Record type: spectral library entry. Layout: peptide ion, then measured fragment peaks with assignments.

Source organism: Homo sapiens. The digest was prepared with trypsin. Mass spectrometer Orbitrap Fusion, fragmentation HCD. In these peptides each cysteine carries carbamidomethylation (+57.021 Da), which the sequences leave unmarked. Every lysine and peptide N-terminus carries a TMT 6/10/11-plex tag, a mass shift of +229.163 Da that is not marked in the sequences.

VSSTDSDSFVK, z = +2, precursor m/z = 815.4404
m=230.170 i=999 (intact tag)
m=376.275 i=448 (y1)
m=921.435 i=320 (b7)
m=709.444 i=319 (y4)
m=1472.751 i=302
m=329.238 i=299 (b1)
m=719.374 i=291 (b5)
m=301.243 i=244 (a1)
m=1301.637 i=209 (y10)
m=911.501 i=172 (y6)
m=475.347 i=163 (y2)
m=1155.529 i=160 (b9)
m=416.270 i=130 (b2)
m=1008.464 i=127 (b8)
m=744.420 i=124
m=1127.552 i=123
m=806.428 i=114 (precursor-H2O^2+)
m=1254.594 i=106 (b10)
m=1471.739 i=99
m=226.271 i=90
m=622.418 i=77 (y3)
m=188.159 i=76
m=503.300 i=75 (b3)
m=1214.604 i=66 (y9)
m=175.156 i=63
m=120.080 i=63 (F immonium)
m=1400.703 i=60
m=990.453 i=60 (b8-H2O)
m=1455.723 i=59
m=824.467 i=59 (y5)
m=1026.530 i=58 (y7)
m=248.180 i=54
m=1454.724 i=52
m=173.149 i=49
m=716.420 i=49
m=1137.524 i=49 (b9-H2O)
m=787.457 i=43
m=604.349 i=42 (b4)
m=229.167 i=39
m=175.118 i=38
m=1226.595 i=35
m=186.152 i=34
m=1272.618 i=34
m=458.281 i=34
m=138.055 i=32
m=375.272 i=32
m=615.374 i=32
m=576.355 i=26 (a4)
m=388.276 i=25 (a2)
m=1215.585 i=25
m=1109.546 i=24
m=136.076 i=24
m=1457.717 i=24
m=1283.612 i=23 (y10-H2O)
m=331.256 i=23
m=743.417 i=23
m=647.386 i=22
m=793.428 i=22
m=301.201 i=21
m=313.245 i=21
m=701.358 i=21 (b5-H2O)
m=1144.563 i=21
m=1144.151 i=21
m=391.146 i=20 (internal-SSTD)
Confidence: very high

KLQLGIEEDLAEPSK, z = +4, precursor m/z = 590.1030
m=742.938 i=999 (b9^2+)
m=560.359 i=545 (y3)
m=490.322 i=386
m=463.306 i=353 (y2)
m=376.275 i=338 (y1)
m=230.169 i=321 (intact tag)
m=499.840 i=236 (b5^2+)
m=620.904 i=209 (b7^2+)
m=556.382 i=200 (b6^2+)
m=280.683 i=182 (y3^2+)
m=343.253 i=170
m=685.424 i=132 (b8^2+)
m=561.372 i=129
m=248.180 i=112
m=136.075 i=107
m=742.442 i=106
m=120.080 i=105
m=542.376 i=89
m=475.343 i=80
m=735.420 i=68
m=414.788 i=67 (b3^2+)
m=473.288 i=65
m=799.477 i=60 (b10^2+)
m=471.331 i=56 (b4^2+)
m=315.258 i=54
m=175.118 i=48
m=671.401 i=47
m=734.431 i=47 (b9-NH3^2+)
m=689.400 i=47 (y4)
m=201.086 i=43 (internal-AE)
m=209.091 i=42
m=542.887 i=42
m=733.928 i=40 (b9-H2O^2+)
m=226.260 i=37
m=159.091 i=35
m=462.323 i=35 (b4-H2O^2+)
m=241.080 i=33
m=181.096 i=33
m=706.946 i=32
m=261.125 i=31
m=233.129 i=30
m=785.477 i=30
m=998.669 i=30 (b5)
m=1329.742 i=30
m=157.098 i=28 (internal-PS-CO)
m=1327.731 i=27
m=457.333 i=26
m=201.125 i=26
m=649.361 i=25
m=231.176 i=25 (intact tag iso1)
m=356.109 i=25
m=185.093 i=23 (internal-PS)
m=760.441 i=23 (y5)
m=227.067 i=23
m=836.473 i=23
m=587.428 i=23 (b1)
m=575.350 i=22
m=360.193 i=22
m=835.492 i=22
m=433.295 i=22
m=368.216 i=21
m=559.350 i=21
m=362.134 i=21
m=562.305 i=20
Confidence: very high

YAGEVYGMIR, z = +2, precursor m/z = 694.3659
m=230.170 i=999 (intact tag)
m=175.119 i=435 (y1)
m=1230.600 i=430
m=136.075 i=384 (Y immonium)
m=650.333 i=305 (b4)
m=969.488 i=274 (b7)
m=749.402 i=221 (b5)
m=995.498 i=186 (y9)
m=1229.602 i=170
m=376.275 i=156
m=226.269 i=147
m=393.235 i=130 (b1)
m=1158.563 i=124
m=738.400 i=115 (y6)
m=188.160 i=105
m=271.176 i=104 (y2-NH3)
m=365.239 i=103 (a1)
m=862.548 i=98
m=912.479 i=96 (b6)
m=924.473 i=89 (y8)
m=301.206 i=83
m=120.080 i=81
m=1088.646 i=77
m=786.380 i=75
m=630.334 i=74
m=248.180 i=74
m=158.092 i=73 (y1-NH3)
m=622.323 i=73
m=489.358 i=72
m=1213.573 i=71
m=996.489 i=71
m=1100.520 i=68 (b8)
m=273.211 i=62
m=464.266 i=60 (b2)
m=175.156 i=58
m=173.149 i=54
m=721.400 i=54
m=258.108 i=52 (internal-AGE)
m=773.459 i=50
m=670.430 i=50
m=521.294 i=46 (b3)
m=639.325 i=46 (y5)
m=329.237 i=45
m=884.470 i=42 (a6)
m=159.092 i=42
m=1072.530 i=41 (a8)
m=965.054 i=41
m=352.131 i=40 (internal-YGM)
m=217.136 i=39
m=358.227 i=38
m=495.289 i=38
m=186.152 i=38
m=573.346 i=38
m=156.112 i=37
m=739.393 i=36
m=301.244 i=36
m=1212.588 i=35
m=367.228 i=35
m=647.422 i=35
m=288.202 i=34 (y2)
m=546.374 i=34
m=925.461 i=34
m=229.166 i=34
m=584.320 i=33
Confidence: very high